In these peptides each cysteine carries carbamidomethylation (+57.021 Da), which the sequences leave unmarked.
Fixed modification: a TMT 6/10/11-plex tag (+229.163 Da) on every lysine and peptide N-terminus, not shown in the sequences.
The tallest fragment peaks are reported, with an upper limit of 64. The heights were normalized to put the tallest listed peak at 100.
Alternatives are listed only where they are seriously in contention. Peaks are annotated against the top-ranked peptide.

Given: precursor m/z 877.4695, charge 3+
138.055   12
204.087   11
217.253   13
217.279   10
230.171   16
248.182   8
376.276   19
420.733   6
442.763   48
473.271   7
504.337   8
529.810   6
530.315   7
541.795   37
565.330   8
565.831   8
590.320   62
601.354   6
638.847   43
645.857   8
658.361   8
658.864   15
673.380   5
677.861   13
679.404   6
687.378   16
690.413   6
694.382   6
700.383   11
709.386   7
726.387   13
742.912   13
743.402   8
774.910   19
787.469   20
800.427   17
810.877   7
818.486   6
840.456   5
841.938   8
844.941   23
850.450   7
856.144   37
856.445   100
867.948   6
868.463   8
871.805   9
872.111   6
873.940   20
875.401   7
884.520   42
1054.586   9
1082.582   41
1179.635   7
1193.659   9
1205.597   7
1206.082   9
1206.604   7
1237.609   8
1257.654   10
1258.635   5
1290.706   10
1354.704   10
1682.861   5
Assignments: 376.276 = y1 +K, 504.337 = y2 +Q, 690.413 = y3 +W, 787.469 = y4 +P, 884.520 = y5 +P, 442.763 = y5^2+, 1257.654 = y8 +PEM[Oxidation], 1354.704 = y9 +P, 677.861 = y9^2+, 726.387 = y10^2+ +P, 774.910 = y11^2+ +P, 840.456 = b6, 420.733 = b6^2+, 1082.582 = b8 +IE, 541.795 = b8^2+, 1179.635 = b9 +P, 590.320 = b9^2+, 638.847 = b10^2+ +P, 687.378 = b11^2+ +P, 800.427 = b13^2+ +PE, 873.940 = b14^2+ +M[Oxidation], 673.380 = y3-NH3, 1193.659 = y8-CH4SO, 1290.706 = y9-CH4SO, 645.857 = y9-CH4SO^2+, 742.912 = y11-CH4SO^2+, 694.382 = b5-NH3, 1054.586 = a8, 230.171 = cleaved tag
Match: GGRPNEIEPPPPEM[Oxidation]PPWQK
Match confidence: 99%
Molecular formula: C113[13C]8H186N28[15N]2O33S; Theoretical neutral mass: 2629.3728 Da; Precursor error: +5.3 ppm; Share of listed intensity explained: 56%; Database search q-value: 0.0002; Order taken from the database: G1-E6, I7-E8, P12-E13

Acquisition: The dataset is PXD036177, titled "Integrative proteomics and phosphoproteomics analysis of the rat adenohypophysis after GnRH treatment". The biological source of the sample is Rattus norvegicus. The sample: material: adenohypophysis; multiplexed conditions: negative control and GnRH (gonadorelin) treated. Protein digestion was performed with trypsin. Which instrument and fragmentation? Q Exactive HF and HCD.